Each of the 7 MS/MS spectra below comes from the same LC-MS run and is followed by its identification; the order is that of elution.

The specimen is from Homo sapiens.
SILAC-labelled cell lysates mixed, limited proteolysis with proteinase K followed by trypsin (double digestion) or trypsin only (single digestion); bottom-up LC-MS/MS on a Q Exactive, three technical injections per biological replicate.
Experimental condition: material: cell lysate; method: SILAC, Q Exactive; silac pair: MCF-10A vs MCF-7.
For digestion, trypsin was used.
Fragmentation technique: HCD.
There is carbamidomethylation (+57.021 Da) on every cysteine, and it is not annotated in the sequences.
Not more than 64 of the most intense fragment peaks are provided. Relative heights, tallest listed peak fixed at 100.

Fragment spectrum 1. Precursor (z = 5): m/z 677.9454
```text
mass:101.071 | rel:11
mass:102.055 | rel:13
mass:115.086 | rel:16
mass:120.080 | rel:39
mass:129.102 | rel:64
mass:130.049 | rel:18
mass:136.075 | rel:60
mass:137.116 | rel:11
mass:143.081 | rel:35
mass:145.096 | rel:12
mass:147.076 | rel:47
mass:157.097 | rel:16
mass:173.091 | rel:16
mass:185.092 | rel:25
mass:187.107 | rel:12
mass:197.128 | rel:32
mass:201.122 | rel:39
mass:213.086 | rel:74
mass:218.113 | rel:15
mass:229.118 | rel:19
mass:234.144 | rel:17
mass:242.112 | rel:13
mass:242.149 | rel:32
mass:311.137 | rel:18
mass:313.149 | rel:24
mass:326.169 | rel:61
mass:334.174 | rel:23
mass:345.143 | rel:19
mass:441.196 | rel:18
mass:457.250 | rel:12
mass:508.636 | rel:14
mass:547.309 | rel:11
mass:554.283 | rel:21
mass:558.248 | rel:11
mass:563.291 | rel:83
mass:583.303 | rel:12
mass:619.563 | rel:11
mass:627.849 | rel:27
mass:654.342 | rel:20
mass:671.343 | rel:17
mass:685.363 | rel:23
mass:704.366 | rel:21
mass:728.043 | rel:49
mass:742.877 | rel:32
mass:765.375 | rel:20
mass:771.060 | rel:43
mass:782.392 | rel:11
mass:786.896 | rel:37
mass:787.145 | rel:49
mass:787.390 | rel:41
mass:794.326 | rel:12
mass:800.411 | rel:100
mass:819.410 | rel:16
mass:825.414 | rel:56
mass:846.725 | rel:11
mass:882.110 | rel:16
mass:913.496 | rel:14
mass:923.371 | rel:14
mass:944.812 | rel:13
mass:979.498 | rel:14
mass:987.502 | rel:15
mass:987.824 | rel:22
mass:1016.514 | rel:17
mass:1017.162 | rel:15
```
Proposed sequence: AAVPSGASTGIYEALELRDN[Deamidated]DKTRYMGKGVSK
How sure: 0.90
Monoisotopic mass: 3384.6984 Da
Species: Homo sapiens
Annotation: y(2) 234.144; y(11)²⁺ 627.849; y(12)²⁺ 685.363; y(12)³⁺ 457.250; y(13)²⁺ 742.877; y(18)³⁺ 704.366; y(19)³⁺ 728.043; y(20)³⁺ 771.060; y(21)³⁺ 825.414; y(23)³⁺ 882.110; y(25)³⁺ 944.812; y(27)³⁺ 987.502; y(28)³⁺ 1016.514; b(2) 143.081; b(3) 242.149; b(7) 554.283; y(1)-H2O 129.102; y(4)-NH3²⁺ 187.107; a(2) 115.086; internal PSG 242.112; internal PSGA 313.149; internal GIY 334.174; imm(E) 102.055; imm(Y) 136.075

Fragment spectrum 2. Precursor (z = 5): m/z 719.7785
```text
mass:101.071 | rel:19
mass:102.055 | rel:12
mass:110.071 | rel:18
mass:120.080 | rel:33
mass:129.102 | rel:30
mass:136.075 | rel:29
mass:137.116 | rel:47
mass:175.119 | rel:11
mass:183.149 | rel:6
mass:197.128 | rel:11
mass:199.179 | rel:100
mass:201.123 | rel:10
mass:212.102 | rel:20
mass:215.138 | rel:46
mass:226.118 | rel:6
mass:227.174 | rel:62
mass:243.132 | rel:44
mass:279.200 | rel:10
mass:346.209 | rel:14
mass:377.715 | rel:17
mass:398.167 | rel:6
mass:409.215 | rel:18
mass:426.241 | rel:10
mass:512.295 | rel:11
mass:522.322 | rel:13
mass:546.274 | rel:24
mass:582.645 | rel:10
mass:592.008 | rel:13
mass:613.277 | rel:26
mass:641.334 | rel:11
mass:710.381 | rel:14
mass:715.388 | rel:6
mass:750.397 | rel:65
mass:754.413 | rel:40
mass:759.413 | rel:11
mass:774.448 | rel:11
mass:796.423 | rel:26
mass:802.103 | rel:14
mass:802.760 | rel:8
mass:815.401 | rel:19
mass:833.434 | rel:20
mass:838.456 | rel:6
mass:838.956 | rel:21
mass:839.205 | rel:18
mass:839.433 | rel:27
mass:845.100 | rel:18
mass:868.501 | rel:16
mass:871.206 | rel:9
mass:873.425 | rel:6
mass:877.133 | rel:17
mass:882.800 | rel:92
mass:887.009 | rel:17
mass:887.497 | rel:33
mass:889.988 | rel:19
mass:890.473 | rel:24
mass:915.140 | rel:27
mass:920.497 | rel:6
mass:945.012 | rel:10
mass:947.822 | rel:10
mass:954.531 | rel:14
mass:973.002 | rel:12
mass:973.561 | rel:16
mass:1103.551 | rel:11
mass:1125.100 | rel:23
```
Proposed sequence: IELQRNPPPNADPNMKLFTIRGTPQQIDYAR selected as M+1
How sure: 0.90
Monoisotopic mass: 3592.8573 Da
Species: Homo sapiens
Annotation: y(1) 175.119; y(3) 409.215; y(9)²⁺ 546.274; y(14)²⁺ 833.434; y(15)²⁺ 889.988; y(19)²⁺ 1125.100; y(19)³⁺ 750.397; y(23)³⁺ 882.800; y(24)³⁺ 915.140; b(2) 243.132; b(6) 754.413; b(6)²⁺ 377.715; b(7)²⁺ 426.241; y(16)-H2O²⁺ 945.012; a(2) 215.138; internal PNAD 398.167; internal LQRN 512.295; imm(Q) 101.071; imm(E) 102.055; imm(F) 120.080; imm(Y) 136.075

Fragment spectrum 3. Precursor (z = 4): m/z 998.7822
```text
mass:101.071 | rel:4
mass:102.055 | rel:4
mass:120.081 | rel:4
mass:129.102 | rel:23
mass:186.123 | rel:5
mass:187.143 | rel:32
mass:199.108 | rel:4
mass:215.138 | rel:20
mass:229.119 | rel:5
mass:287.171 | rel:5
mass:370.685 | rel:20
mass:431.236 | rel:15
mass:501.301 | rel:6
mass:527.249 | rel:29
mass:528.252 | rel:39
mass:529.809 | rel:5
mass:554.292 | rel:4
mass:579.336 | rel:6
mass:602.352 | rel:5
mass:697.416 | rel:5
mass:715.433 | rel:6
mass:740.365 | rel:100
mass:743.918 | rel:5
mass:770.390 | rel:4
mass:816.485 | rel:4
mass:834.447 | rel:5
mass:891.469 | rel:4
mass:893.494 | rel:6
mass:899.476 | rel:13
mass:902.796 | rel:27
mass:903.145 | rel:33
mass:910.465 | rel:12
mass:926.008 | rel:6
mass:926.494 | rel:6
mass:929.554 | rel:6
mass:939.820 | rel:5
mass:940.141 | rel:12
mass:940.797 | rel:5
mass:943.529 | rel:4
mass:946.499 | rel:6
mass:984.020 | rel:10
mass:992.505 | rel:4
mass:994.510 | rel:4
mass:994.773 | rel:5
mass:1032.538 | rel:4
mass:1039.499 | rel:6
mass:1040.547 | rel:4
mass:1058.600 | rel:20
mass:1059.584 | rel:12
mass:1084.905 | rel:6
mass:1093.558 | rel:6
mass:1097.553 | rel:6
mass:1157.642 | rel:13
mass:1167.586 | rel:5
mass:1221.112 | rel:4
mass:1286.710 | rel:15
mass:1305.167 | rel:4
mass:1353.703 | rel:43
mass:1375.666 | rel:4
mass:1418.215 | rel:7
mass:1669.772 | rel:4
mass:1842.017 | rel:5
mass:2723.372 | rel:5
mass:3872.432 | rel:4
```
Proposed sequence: TLTGKTITLEVEPSDTIENVKAKIQDKEGIPPDQQR
How sure: 0.90
Monoisotopic mass: 3991.1114 Da
Annotation: y(3) 431.236; y(6) 740.365; y(6)²⁺ 370.685; y(8) 910.465; y(9) 1039.499; y(10) 1167.586; y(16)²⁺ 926.008; y(18)²⁺ 1032.538; y(23)²⁺ 1305.167; y(24)²⁺ 1353.703; y(24)³⁺ 902.796; y(25)²⁺ 1418.215; b(2) 215.138; b(5) 501.301; b(6) 602.352; b(7) 715.433; b(8) 816.485; b(9) 929.554; b(10) 1058.600; b(10)²⁺ 529.809; b(11)²⁺ 579.336; b(12) 1286.710; b(30)³⁺ 1084.905; y(4)-H2O 528.252; b(7)-H2O 697.416; b(17)-H2O²⁺ 891.469; a(2) 187.143; parent-NH3⁴⁺ 994.510; internal GK 186.123; internal EV 229.119; internal TGK 287.171; imm(Q) 101.071; imm(E) 102.055

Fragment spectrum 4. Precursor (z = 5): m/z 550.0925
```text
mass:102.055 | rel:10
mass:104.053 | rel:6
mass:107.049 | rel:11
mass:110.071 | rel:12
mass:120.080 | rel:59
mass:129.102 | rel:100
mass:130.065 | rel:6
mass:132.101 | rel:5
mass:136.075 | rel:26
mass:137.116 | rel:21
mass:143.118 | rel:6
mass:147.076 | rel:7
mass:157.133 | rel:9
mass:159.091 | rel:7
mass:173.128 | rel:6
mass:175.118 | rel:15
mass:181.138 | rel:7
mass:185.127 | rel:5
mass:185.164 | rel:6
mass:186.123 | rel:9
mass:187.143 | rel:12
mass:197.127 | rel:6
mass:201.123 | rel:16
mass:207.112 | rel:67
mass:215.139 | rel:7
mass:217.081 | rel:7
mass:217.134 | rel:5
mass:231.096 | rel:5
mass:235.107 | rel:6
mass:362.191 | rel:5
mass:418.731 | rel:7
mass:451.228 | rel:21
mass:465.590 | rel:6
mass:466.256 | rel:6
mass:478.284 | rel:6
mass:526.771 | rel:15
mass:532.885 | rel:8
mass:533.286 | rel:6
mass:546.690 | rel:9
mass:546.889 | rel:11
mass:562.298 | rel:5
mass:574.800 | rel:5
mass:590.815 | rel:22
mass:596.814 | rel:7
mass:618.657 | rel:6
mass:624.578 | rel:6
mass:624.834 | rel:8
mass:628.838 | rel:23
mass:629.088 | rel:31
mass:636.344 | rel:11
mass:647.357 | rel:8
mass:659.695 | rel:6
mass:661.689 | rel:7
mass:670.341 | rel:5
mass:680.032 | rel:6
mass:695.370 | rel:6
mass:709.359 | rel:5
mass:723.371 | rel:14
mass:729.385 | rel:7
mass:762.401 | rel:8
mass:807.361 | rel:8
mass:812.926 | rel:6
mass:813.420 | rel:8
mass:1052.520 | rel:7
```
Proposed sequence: SFKAQFGKDLTETLKSELSGKFER
How sure: 0.99
Monoisotopic mass: 2745.4337 Da
Annotation: y(1) 175.118; y(3) 451.228; y(5) 636.344; y(6) 723.371; y(6)²⁺ 362.191; y(7)²⁺ 418.731; y(9) 1052.520; y(9)²⁺ 526.771; y(10)²⁺ 590.815; y(11)²⁺ 647.357; y(12)³⁺ 465.590; y(13)²⁺ 762.401; y(14)²⁺ 812.926; y(18)³⁺ 680.032; b(2) 235.107; b(5) 562.298; b(6) 709.359; a(2) 207.112; parent-NH3⁵⁺ 546.690; imm(E) 102.055; imm(F) 120.080; parent-NH3⁵⁺ isotope 546.889; y(14)²⁺ isotope 813.420

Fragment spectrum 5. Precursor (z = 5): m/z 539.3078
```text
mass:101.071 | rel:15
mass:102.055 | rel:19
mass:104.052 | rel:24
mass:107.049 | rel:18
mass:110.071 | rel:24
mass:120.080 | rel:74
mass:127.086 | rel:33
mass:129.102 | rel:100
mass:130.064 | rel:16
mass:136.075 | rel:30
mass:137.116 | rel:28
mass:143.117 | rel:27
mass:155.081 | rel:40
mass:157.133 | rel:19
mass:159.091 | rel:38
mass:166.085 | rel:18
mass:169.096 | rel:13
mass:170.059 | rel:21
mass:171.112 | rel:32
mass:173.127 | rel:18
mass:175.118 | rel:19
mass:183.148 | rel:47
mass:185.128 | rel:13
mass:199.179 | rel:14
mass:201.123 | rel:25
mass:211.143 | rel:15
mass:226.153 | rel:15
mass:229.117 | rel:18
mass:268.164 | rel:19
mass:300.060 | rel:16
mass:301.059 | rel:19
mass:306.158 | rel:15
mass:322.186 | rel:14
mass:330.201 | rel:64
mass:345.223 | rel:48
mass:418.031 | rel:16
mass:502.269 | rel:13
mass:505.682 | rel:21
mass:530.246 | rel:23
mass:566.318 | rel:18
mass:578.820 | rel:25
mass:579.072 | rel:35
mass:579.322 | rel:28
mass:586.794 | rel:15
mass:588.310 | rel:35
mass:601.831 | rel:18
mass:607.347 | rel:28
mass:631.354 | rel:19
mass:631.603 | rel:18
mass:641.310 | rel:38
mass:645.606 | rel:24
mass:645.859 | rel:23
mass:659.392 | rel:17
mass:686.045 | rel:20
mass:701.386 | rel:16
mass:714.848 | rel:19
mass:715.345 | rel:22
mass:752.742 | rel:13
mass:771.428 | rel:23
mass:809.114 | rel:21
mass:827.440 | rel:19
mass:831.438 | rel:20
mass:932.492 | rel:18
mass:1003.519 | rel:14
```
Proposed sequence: IGPLGLSPKKVGDDIAKATGDWKGLR
How sure: 0.90
Monoisotopic mass: 2691.5072 Da
Species: Homo sapiens
Annotation: y(1) 175.118; y(3) 345.223; y(5) 659.392; y(5)²⁺ 330.201; y(7) 831.438; y(8) 932.492; y(9) 1003.519; y(9)²⁺ 502.269; y(10)²⁺ 566.318; y(11)²⁺ 601.831; y(22)³⁺ 771.428; y(23)³⁺ 809.114; b(2) 171.112; b(3) 268.164; a(2) 143.117; imm(W) 159.091

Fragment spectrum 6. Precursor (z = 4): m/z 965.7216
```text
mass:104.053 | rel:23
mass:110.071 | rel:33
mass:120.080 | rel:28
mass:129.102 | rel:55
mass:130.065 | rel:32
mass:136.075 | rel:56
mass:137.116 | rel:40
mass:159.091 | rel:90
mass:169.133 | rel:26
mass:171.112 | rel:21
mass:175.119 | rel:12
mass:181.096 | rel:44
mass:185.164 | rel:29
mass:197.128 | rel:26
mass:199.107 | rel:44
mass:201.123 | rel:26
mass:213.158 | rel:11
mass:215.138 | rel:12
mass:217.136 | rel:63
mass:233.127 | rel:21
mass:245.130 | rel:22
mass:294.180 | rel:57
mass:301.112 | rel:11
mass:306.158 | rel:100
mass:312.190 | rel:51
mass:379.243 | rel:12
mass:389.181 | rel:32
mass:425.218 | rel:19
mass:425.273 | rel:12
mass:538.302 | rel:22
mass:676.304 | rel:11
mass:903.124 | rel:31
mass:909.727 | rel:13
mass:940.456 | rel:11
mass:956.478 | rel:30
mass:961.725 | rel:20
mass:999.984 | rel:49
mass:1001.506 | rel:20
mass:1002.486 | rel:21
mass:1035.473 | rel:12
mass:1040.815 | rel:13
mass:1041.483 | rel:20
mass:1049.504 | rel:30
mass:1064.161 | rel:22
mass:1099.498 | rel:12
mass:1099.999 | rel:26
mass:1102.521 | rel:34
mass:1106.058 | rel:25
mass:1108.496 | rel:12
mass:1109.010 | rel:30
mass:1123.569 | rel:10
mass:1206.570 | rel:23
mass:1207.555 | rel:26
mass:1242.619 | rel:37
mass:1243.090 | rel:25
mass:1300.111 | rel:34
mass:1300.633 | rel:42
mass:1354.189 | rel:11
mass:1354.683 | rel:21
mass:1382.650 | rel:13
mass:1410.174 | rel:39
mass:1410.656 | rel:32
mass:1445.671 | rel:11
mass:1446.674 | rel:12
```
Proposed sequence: MLPTIIADNAGYDSADLVAQLRAAHSEGNTTAGLDMR selected as M+1
How sure: 0.85
Monoisotopic mass: 3857.8676 Da
Species: Homo sapiens
Annotation: y(1) 175.119; y(2) 306.158; y(10) 1035.473; y(19)²⁺ 999.984; y(20)²⁺ 1049.504; y(21)²⁺ 1106.058; y(24)²⁺ 1242.619; y(25)²⁺ 1300.111; y(27)²⁺ 1410.174; y(27)³⁺ 940.456; y(28)²⁺ 1445.671; y(31)³⁺ 1064.161; b(2) 245.130; b(4)-H2O 425.218; b(5)-H2O 538.302; a(2) 217.136; internal LPT-H2O 294.180; internal ADN 301.112; internal LPT 312.190; internal LPTI 425.273; imm(M) 104.053; imm(H) 110.071; imm(Y) 136.075

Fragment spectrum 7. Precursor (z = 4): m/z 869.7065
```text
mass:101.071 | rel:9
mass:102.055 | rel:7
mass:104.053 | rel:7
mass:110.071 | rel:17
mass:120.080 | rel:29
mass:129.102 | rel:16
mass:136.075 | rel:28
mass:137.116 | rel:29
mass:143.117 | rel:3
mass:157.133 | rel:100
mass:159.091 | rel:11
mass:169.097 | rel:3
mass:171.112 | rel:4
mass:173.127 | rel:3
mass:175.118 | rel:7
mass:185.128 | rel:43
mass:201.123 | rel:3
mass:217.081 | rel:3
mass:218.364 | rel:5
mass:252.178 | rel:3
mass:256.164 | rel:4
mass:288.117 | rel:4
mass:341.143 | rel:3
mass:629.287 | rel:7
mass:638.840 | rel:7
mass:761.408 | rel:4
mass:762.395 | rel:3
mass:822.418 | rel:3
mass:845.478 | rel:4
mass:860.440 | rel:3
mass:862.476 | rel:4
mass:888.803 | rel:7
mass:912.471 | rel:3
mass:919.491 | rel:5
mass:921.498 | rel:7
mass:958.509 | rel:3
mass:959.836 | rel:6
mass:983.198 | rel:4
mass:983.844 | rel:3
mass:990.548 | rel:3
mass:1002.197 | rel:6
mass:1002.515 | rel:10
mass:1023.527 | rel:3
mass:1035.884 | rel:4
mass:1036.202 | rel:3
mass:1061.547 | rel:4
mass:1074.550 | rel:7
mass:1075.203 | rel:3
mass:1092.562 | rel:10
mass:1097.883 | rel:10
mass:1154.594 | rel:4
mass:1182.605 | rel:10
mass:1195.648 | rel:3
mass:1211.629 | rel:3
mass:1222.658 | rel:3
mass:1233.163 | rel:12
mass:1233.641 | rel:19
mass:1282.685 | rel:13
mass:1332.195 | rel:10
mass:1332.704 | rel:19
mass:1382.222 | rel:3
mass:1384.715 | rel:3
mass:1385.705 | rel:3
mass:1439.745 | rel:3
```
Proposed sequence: AIADTGANVVVTGGKVADMALHYANKYNIMLVR
How sure: 0.90
Monoisotopic mass: 3474.8116 Da
Species: Homo sapiens
Annotation: y(1) 175.118; y(11) 1384.715; y(12)²⁺ 761.408; y(18)²⁺ 1061.547; y(21)²⁺ 1182.605; y(22)²⁺ 1233.163; y(22)³⁺ 822.418; y(23)²⁺ 1282.685; y(24)²⁺ 1332.195; y(25)³⁺ 921.498; y(27)³⁺ 983.198; y(28)³⁺ 1002.197; y(29)³⁺ 1035.884; y(31)³⁺ 1097.883; b(2) 185.128; b(3) 256.164; b(10) 912.471; b(24)-H2O²⁺ 1154.594; b(25)-H2O²⁺ 1211.629; a(2) 157.133; internal VA-CO 143.117; internal VA 171.112; internal VT-CO 173.127; internal VT 201.123; internal DT 217.081; internal ADT 288.117; imm(M) 104.053; imm(H) 110.071; imm(Y) 136.075; y(24)²⁺ isotope 1332.704